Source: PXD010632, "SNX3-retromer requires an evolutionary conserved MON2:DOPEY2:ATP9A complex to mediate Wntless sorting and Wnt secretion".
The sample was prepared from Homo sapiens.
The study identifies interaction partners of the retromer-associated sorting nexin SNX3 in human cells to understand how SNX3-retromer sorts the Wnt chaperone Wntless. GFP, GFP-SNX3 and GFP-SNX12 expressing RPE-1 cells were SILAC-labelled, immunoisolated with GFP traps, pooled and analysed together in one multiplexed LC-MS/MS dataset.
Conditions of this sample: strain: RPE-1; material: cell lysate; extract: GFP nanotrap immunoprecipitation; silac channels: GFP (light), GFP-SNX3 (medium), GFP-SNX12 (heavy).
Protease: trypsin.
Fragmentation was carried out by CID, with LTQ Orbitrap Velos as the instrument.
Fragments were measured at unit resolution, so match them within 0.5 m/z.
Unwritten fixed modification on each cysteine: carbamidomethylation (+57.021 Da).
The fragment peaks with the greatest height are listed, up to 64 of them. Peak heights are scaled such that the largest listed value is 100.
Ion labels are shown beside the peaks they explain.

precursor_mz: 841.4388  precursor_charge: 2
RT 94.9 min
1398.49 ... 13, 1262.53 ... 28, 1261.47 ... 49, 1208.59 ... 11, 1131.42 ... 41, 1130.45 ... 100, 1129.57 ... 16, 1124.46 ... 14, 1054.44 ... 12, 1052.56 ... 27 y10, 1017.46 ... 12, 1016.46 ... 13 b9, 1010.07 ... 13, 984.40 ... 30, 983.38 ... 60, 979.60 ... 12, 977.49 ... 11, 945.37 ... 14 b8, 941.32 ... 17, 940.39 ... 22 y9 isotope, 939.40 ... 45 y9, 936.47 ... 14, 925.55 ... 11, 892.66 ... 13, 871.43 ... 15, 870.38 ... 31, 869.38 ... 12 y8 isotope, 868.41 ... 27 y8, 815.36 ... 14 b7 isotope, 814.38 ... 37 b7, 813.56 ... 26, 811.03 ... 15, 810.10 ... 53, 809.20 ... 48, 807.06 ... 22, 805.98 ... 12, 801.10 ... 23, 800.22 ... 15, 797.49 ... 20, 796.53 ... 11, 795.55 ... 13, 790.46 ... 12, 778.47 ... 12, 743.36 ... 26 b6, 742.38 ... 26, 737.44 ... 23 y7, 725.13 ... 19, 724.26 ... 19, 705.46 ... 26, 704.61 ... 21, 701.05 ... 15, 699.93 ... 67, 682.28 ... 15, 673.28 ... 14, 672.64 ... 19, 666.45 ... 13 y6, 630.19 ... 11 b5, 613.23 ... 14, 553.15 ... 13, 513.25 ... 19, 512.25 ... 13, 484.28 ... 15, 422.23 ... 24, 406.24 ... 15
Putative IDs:
* FSHEEIAMATVTALR[+6.0201] - 90%
Molecular formula: C67[13C]6H118N20O23S
Calculated monoisotopic mass: 1680.8601 Da
Share of listed intensity explained: 20%
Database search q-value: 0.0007
Organism: Homo sapiens
Observed mass: 1680.863 Da